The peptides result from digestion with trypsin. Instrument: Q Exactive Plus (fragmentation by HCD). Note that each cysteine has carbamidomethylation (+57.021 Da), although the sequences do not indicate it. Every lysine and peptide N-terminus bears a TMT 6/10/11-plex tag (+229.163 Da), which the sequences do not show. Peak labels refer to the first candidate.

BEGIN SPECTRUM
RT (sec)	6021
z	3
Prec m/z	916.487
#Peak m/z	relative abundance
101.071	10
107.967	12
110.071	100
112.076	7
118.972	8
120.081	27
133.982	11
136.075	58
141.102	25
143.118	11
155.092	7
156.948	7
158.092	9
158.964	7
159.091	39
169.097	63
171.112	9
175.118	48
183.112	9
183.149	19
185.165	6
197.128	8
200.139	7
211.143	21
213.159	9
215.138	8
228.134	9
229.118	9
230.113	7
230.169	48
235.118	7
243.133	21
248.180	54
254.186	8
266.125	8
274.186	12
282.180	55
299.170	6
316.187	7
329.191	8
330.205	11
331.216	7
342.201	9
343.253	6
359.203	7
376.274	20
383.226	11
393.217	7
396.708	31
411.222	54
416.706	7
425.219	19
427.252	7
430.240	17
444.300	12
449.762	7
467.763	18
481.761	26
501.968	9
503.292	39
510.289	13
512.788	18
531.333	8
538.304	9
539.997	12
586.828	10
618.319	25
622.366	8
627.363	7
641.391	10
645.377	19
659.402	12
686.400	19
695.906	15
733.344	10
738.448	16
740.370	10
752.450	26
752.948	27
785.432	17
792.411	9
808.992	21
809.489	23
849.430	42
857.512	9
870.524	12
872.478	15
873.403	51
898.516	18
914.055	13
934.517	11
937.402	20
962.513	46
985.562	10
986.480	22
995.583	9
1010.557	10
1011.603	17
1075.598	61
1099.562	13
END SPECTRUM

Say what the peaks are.
101.07	imm Q
158.09	y1-NH3
175.12	y1
230.17	cleaved tag
274.19	y2
282.18	LPA internal
331.22	b1
342.20	LEV internal
411.22	PALE internal
444.30	b2
503.29	y4
510.29	PALEV internal
531.33	b3
618.32	y5
627.36	b4-H2O
645.38	b4
733.34	y6
785.43	b6-CH4SO
792.41	b5
849.43	b6
873.40	y8-CH4SO
898.52	b7-CH4SO
934.52	a7
937.40	y8
962.51	b7
986.48	y9-CH4SO
1011.60	b8-CH4SO
1075.60	b8
1099.56	y10-CH4SO

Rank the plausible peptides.
TLSNM(ox)GILPALEVILGM(ox)DDTQVR (confident, 99%)